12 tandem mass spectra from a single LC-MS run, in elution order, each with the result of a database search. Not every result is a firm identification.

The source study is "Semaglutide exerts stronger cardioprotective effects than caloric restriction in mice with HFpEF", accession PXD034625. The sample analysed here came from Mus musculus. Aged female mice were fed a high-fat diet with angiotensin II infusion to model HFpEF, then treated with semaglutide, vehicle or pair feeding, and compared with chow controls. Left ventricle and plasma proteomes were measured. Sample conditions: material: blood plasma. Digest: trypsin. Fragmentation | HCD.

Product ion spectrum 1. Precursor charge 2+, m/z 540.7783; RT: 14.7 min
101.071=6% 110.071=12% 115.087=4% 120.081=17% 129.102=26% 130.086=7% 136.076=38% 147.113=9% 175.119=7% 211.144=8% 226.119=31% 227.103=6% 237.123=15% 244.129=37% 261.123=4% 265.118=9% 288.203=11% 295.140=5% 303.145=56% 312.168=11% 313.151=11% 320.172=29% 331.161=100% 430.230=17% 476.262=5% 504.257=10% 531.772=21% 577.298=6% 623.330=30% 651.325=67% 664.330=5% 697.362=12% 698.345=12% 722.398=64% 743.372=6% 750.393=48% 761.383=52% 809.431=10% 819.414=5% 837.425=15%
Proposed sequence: YRPSFVSD[Dehydrated]K (confidence 0.90)
Chemical formula: C50H73N13O14
Peaks accounted for:
101.071=6% [?] 110.071=12% [?] 115.087=4% [?] 120.081=17% [imm. F] 129.102=26% [y1-H2O] 130.086=7% [y1-NH3] 136.076=38% [imm. Y] 147.113=9% [y1] 175.119=7% [?] 211.144=8% [?] 226.119=31% [y2-H2O] 227.103=6% [y2-NH3] 237.123=15% [?] 244.129=37% [y2] 261.123=4% [?] 265.118=9% [?] 288.203=11% [?] 295.140=5% [?] 303.145=56% [b2-NH3] 312.168=11% [?] 313.151=11% [y3-H2O] 320.172=29% [b2] 331.161=100% [y3] 430.230=17% [y4] 476.262=5% [a4] 504.257=10% [b4] 531.772=21% [prec-H2O^2] 577.298=6% [y5] 623.330=30% [a5] 651.325=67% [b5] 664.330=5% [y6] 697.362=12% [?] 698.345=12% [?] 722.398=64% [a6] 743.372=6% [y7-H2O] 750.393=48% [b6] 761.383=52% [y7] 809.431=10% [a7] 819.414=5% [b7-H2O] 837.425=15% [b7]

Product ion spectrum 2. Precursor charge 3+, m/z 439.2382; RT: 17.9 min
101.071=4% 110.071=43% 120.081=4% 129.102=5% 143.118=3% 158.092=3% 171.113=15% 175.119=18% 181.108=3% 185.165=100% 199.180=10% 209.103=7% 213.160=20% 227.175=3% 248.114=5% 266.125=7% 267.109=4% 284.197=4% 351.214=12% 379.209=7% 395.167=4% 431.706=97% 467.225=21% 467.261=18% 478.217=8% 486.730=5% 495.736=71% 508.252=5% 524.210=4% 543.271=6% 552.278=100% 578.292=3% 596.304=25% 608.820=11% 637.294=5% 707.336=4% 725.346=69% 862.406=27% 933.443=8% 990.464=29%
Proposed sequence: none found

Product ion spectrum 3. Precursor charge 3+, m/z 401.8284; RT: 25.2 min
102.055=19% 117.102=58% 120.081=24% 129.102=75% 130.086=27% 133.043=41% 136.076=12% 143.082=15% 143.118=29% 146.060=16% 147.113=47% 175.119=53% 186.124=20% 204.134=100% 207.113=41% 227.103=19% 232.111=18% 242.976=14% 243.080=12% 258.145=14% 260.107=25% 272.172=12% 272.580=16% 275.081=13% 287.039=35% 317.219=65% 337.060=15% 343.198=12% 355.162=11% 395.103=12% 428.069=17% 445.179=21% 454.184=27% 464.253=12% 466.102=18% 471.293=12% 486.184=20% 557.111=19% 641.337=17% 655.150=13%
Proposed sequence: VC[Carbamidomethyl]NELAM[Oxidation]LGK with an iron(III) ion in place of three protons (+52.911 Da) (unlocalised) (confidence 0.90)
Peaks accounted for:
102.055=19% [?] 117.102=58% [?] 120.081=24% [?] 129.102=75% [y1-H2O] 130.086=27% [y1-NH3] 133.043=41% [imm. C(cam)] 136.076=12% [?] 143.082=15% [?] 143.118=29% [?] 146.060=16% [?] 147.113=47% [y1] 175.119=53% [?] 186.124=20% [y2-H2O] 204.134=100% [y2] 207.113=41% [?] 227.103=19% [?] 232.111=18% [a2] 242.976=14% [?] 243.080=12% [?] 258.145=14% [?] 260.107=25% [b2] 272.172=12% [?] 272.580=16% [?] 275.081=13% [?] 287.039=35% [?] 317.219=65% [y3] 337.060=15% [?] 343.198=12% [?] 355.162=11% [?] 395.103=12% [?] 428.069=17% [?] 445.179=21% [?] 454.184=27% [?] 464.253=12% [y4] 466.102=18% [?] 471.293=12% [y5-CH4SO] 486.184=20% [?] 557.111=19% [?] 641.337=17% [?] 655.150=13% [?]

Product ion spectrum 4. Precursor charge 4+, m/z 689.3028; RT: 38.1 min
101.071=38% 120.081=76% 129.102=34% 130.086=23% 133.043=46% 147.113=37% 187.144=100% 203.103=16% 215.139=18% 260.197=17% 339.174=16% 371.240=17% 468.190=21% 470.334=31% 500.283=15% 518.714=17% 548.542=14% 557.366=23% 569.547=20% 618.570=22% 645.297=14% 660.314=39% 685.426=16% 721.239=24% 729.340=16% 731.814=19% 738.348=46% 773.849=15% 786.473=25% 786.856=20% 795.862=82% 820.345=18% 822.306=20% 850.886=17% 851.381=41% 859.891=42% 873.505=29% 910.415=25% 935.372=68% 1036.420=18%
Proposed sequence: unassigned

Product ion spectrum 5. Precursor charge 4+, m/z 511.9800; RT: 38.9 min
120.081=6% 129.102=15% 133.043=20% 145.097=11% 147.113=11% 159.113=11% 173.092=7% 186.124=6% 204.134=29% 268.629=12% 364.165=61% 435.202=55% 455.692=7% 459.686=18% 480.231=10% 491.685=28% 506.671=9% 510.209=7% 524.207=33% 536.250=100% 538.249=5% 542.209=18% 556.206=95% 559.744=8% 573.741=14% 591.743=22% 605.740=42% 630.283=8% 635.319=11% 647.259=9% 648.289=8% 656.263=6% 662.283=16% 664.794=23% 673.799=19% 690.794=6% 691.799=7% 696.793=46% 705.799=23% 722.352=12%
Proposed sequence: VPNAM[Oxidation]SVNDEVLSVTAC[Carbamidomethyl]GK, carrying a calcium ion in place of two protons (+37.947 Da) at an undetermined site (confidence 0.35); else another sequence or form (confidence 0.65)
Peaks accounted for:
120.081=6% [?] 129.102=15% [y1-H2O] 133.043=20% [imm. C(cam)] 145.097=11% [?] 147.113=11% [y1] 159.113=11% [?] 173.092=7% [?] 186.124=6% [y2-H2O] 204.134=29% [y2] 268.629=12% [y5^2] 364.165=61% [y3] 435.202=55% [y4] 455.692=7% [?] 459.686=18% [?] 480.231=10% [?] 491.685=28% [?] 506.671=9% [?] 510.209=7% [?] 524.207=33% [?] 536.250=100% [y5] 538.249=5% [?] 542.209=18% [?] 556.206=95% [?] 559.744=8% [?] 573.741=14% [?] 591.743=22% [?] 605.740=42% [?] 630.283=8% [?] 635.319=11% [y6] 647.259=9% [?] 648.289=8% [?] 656.263=6% [?] 662.283=16% [?] 664.794=23% [?] 673.799=19% [?] 690.794=6% [?] 691.799=7% [?] 696.793=46% [?] 705.799=23% [?] 722.352=12% [y7]

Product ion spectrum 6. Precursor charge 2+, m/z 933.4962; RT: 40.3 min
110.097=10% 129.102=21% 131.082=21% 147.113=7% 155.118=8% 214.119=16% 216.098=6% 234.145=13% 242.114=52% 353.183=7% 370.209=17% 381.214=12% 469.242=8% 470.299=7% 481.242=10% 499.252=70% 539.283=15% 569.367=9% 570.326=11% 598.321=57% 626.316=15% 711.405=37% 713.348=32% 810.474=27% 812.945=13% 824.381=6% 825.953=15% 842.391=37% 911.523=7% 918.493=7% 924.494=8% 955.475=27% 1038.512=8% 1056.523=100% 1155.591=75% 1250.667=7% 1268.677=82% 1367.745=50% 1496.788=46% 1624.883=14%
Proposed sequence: [Delta:H(2)C(2)]-SQKEVLVTIESSGTFSK (confidence 0.85); else another sequence or form (confidence 0.15)
Peaks accounted for:
110.097=10% [?] 129.102=21% [y1-H2O] 131.082=21% [?] 147.113=7% [y1] 155.118=8% [?] 214.119=16% [a2] 216.098=6% [?] 234.145=13% [y2] 242.114=52% [b2] 353.183=7% [b3-NH3] 370.209=17% [b3] 381.214=12% [y3] 469.242=8% [?] 470.299=7% [internal-KEVL] 481.242=10% [b4-H2O] 499.252=70% [b4] 539.283=15% [y5] 569.367=9% [?] 570.326=11% [a5] 598.321=57% [b5] 626.316=15% [y6] 711.405=37% [b6] 713.348=32% [y7] 810.474=27% [b7] 812.945=13% [y15^2] 824.381=6% [y8-H2O] 825.953=15% [?] 842.391=37% [y8] 911.523=7% [b8] 918.493=7% [?] 924.494=8% [prec-H2O^2] 955.475=27% [y9] 1038.512=8% [y10-H2O] 1056.523=100% [y10] 1155.591=75% [y11] 1250.667=7% [y12-H2O] 1268.677=82% [y12] 1367.745=50% [y13] 1496.788=46% [y14] 1624.883=14% [y15]

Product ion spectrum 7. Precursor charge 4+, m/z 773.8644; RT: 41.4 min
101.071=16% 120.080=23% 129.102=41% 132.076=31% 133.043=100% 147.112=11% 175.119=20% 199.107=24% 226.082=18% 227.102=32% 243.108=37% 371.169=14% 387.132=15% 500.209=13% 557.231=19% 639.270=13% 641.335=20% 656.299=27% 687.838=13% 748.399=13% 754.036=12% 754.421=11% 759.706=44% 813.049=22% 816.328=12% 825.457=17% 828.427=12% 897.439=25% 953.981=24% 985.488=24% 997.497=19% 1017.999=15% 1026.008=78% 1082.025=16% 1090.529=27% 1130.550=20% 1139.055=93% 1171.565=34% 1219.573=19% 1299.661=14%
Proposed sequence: NQQEGVC[Carbamidomethyl]PEGSID[Dehydrated]NSPVKWC[Carbamidomethyl]ALSHLER (confidence 0.60); else NQQEGVC[Carbamidomethyl]PEGSIDNS[Dehydrated]PVKWC[Carbamidomethyl]ALSHLER (confidence 0.30)
Same sequence; the site is what is uncertain.
Peaks accounted for for the leading candidate:
101.071=16% [imm. Q] 120.080=23% [?] 129.102=41% [?] 132.076=31% [?] 133.043=100% [imm. C(cam)] 147.112=11% [?] 175.119=20% [y1] 199.107=24% [internal-PE-CO] 226.082=18% [b2-NH3] 227.102=32% [internal-PE] 243.108=37% [b2] 371.169=14% [b3] 387.132=15% [internal-C[Carbamidomethyl]PE] 500.209=13% [b4] 557.231=19% [b5] 639.270=13% [b6-NH3] 641.335=20% [y5] 656.299=27% [b6] 687.838=13% [?] 748.399=13% [y12^2] 754.036=12% [?] 754.421=11% [y6] 759.706=44% [y20^3] 813.049=22% [y21^3] 816.328=12% [b7] 825.457=17% [y7] 828.427=12% [?] 897.439=25% [y15^2] 953.981=24% [y16^2] 985.488=24% [y8] 997.497=19% [y17^2] 1017.999=15% [?] 1026.008=78% [y18^2] 1082.025=16% [y19-NH3^2] 1090.529=27% [y19^2] 1130.550=20% [y20-NH3^2] 1139.055=93% [y20^2] 1171.565=34% [y9] 1219.573=19% [?] 1299.661=14% [y10]

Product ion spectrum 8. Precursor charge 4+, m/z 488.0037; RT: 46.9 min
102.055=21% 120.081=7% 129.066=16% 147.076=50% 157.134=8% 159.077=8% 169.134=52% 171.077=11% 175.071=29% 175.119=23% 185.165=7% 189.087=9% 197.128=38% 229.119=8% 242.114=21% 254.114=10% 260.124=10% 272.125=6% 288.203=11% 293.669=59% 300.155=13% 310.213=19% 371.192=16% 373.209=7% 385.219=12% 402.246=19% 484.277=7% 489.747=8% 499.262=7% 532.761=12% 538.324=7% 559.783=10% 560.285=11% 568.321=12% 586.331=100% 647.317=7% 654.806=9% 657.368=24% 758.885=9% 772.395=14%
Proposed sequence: SSPVIIDASTAIDAPSNLR, carrying a sodium ion in place of a proton (+21.982 Da) at an undetermined site (confidence 0.90)
Peaks accounted for:
102.055=21% [?] 120.081=7% [?] 129.066=16% [?] 147.076=50% [a2] 157.134=8% [?] 159.077=8% [internal-AS] 169.134=52% [internal-PV-CO] 171.077=11% [internal-ST-H2O] 175.071=29% [b2] 175.119=23% [y1] 185.165=7% [?] 189.087=9% [internal-ST] 197.128=38% [internal-PV] 229.119=8% [internal-ID] 242.114=21% [internal-AST-H2O] 254.114=10% [b3-H2O] 260.124=10% [internal-AST] 272.125=6% [b3] 288.203=11% [y2] 293.669=59% [y5^2] 300.155=13% [internal-IDA] 310.213=19% [internal-PVI] 371.192=16% [b4] 373.209=7% [internal-STAI] 385.219=12% [y3-NH3] 402.246=19% [y3] 484.277=7% [b5] 489.747=8% [?] 499.262=7% [?] 532.761=12% [?] 538.324=7% [internal-PVIID] 559.783=10% [?] 560.285=11% [?] 568.321=12% [y5-H2O] 586.331=100% [y5] 647.317=7% [?] 654.806=9% [?] 657.368=24% [y6] 758.885=9% [?] 772.395=14% [?]

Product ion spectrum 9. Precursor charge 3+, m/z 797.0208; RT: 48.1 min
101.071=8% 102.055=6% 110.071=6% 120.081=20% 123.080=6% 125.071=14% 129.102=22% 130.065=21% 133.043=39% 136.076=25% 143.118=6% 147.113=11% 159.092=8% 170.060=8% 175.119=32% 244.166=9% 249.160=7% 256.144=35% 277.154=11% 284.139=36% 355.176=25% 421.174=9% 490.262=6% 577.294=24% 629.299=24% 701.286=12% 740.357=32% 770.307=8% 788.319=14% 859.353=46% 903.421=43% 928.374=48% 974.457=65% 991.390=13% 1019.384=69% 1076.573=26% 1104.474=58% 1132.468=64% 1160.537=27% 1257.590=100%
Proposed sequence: [Formyl]-SGAGREDSAC[Carbamidomethyl]IPWAYYSTVDR (confidence 0.40); else S[Formyl]GAGREDSAC[Carbamidomethyl]IPWAYYSTVDR (confidence 0.30); else another sequence or form (confidence 0.30)
Same sequence; the site is what is uncertain.
Peaks accounted for for the leading candidate:
101.071=8% [?] 102.055=6% [imm. E] 110.071=6% [?] 120.081=20% [?] 123.080=6% [?] 125.071=14% [?] 129.102=22% [?] 130.065=21% [?] 133.043=39% [imm. C(cam)] 136.076=25% [imm. Y] 143.118=6% [?] 147.113=11% [?] 159.092=8% [imm. W] 170.060=8% [?] 175.119=32% [y1] 244.166=9% [?] 249.160=7% [?] 256.144=35% [internal-PW-CO] 277.154=11% [?] 284.139=36% [internal-PW] 355.176=25% [internal-PWA] 421.174=9% [b9-H2O^2] 490.262=6% [y4] 577.294=24% [y5] 629.299=24% [y10^2] 701.286=12% [b7] 740.357=32% [y6] 770.307=8% [b8-H2O] 788.319=14% [b8] 859.353=46% [b9] 903.421=43% [y7] 928.374=48% [?] 974.457=65% [y8] 991.390=13% [a10] 1019.384=69% [b10] 1076.573=26% [?] 1104.474=58% [a11] 1132.468=64% [b11] 1160.537=27% [y9] 1257.590=100% [y10]

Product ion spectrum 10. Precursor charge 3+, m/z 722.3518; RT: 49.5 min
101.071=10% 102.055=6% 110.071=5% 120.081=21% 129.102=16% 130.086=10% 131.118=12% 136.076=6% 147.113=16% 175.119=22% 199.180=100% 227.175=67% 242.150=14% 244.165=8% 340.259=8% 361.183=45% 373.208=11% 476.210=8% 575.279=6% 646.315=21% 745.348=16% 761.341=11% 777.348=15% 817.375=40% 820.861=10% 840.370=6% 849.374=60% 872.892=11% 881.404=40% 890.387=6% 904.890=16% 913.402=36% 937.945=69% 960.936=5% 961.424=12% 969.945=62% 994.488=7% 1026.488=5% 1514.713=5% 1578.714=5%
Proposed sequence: IILQGSPVVQMAEDAVDGER, carrying a potassium ion in place of a proton (+37.956 Da) at an undetermined site (confidence 0.90)
Peaks accounted for:
101.071=10% [imm. Q] 102.055=6% [imm. E] 110.071=5% [?] 120.081=21% [?] 129.102=16% [?] 130.086=10% [?] 131.118=12% [?] 136.076=6% [?] 147.113=16% [?] 175.119=22% [y1] 199.180=100% [a2] 227.175=67% [b2] 242.150=14% [internal-LQ] 244.165=8% [?] 340.259=8% [b3] 361.183=45% [y3] 373.208=11% [?] 476.210=8% [y4] 575.279=6% [y5] 646.315=21% [y6] 745.348=16% [?] 761.341=11% [y7] 777.348=15% [?] 817.375=40% [?] 820.861=10% [?] 840.370=6% [?] 849.374=60% [?] 872.892=11% [?] 881.404=40% [?] 890.387=6% [?] 904.890=16% [?] 913.402=36% [?] 937.945=69% [?] 960.936=5% [y18-H2O^2] 961.424=12% [y18-NH3^2] 969.945=62% [?] 994.488=7% [?] 1026.488=5% [?] 1514.713=5% [?] 1578.714=5% [?]

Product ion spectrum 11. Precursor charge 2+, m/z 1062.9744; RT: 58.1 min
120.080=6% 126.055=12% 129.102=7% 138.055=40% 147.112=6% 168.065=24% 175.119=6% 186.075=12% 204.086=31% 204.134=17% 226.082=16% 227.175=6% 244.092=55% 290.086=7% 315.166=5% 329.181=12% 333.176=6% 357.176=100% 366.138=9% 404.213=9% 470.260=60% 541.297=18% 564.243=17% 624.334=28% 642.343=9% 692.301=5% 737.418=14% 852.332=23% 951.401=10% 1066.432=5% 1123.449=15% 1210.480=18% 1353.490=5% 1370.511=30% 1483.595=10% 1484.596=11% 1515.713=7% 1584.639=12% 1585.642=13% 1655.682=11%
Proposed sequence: [Formyl]-SQLLATLC[Carbamidomethyl]SGDVC[Carbamidomethyl]QC[Carbamidomethyl]AEGK (confidence 0.85); else another sequence or form (confidence 0.15)
Chemical formula: C84H141N25O33S3
Peaks accounted for:
120.080=6% [?] 126.055=12% [?] 129.102=7% [y1-H2O] 138.055=40% [?] 147.112=6% [y1] 168.065=24% [?] 175.119=6% [?] 186.075=12% [?] 204.086=31% [?] 204.134=17% [y2] 226.082=16% [b2-H2O] 227.175=6% [internal-LL] 244.092=55% [b2] 290.086=7% [?] 315.166=5% [y3-H2O] 329.181=12% [a3] 333.176=6% [y3] 357.176=100% [b3] 366.138=9% [?] 404.213=9% [y4] 470.260=60% [b4] 541.297=18% [b5] 564.243=17% [y5] 624.334=28% [b6-H2O] 642.343=9% [b6] 692.301=5% [y6] 737.418=14% [b7-H2O] 852.332=23% [y7] 951.401=10% [y8] 1066.432=5% [y9] 1123.449=15% [y10] 1210.480=18% [y11] 1353.490=5% [y12-NH3] 1370.511=30% [y12] 1483.595=10% [y13] 1484.596=11% [y13 isotope] 1515.713=7% [?] 1584.639=12% [y14] 1585.642=13% [y14 isotope] 1655.682=11% [y15]

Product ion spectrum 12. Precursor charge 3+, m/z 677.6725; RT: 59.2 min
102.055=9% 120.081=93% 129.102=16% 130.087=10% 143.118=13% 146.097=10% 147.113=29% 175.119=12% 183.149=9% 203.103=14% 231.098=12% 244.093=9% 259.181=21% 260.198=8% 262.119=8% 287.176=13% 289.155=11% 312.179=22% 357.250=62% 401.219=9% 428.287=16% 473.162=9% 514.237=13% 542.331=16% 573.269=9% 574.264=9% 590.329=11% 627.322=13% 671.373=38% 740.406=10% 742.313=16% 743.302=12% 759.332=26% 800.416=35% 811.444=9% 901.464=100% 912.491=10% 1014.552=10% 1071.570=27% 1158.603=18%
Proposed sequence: [Formyl]-IFNNGADLSGITEENAPLK (confidence 0.75); else another sequence or form (confidence 0.25)
Peaks accounted for:
102.055=9% [imm. E] 120.081=93% [imm. F] 129.102=16% [y1-H2O] 130.087=10% [y1-NH3] 143.118=13% [?] 146.097=10% [?] 147.113=29% [y1] 175.119=12% [?] 183.149=9% [?] 203.103=14% [internal-TE-CO] 231.098=12% [internal-TE] 244.093=9% [internal-EN] 259.181=21% [?] 260.198=8% [y2] 262.119=8% [internal-FN] 287.176=13% [?] 289.155=11% [b2] 312.179=22% [?] 357.250=62% [y3] 401.219=9% [?] 428.287=16% [y4] 473.162=9% [?] 514.237=13% [?] 542.331=16% [y5] 573.269=9% [?] 574.264=9% [b5] 590.329=11% [?] 627.322=13% [?] 671.373=38% [y6] 740.406=10% [?] 742.313=16% [b7-H2O] 743.302=12% [b7-NH3] 759.332=26% [?] 800.416=35% [y7] 811.444=9% [?] 901.464=100% [y8] 912.491=10% [?] 1014.552=10% [y9] 1071.570=27% [y10] 1158.603=18% [y11]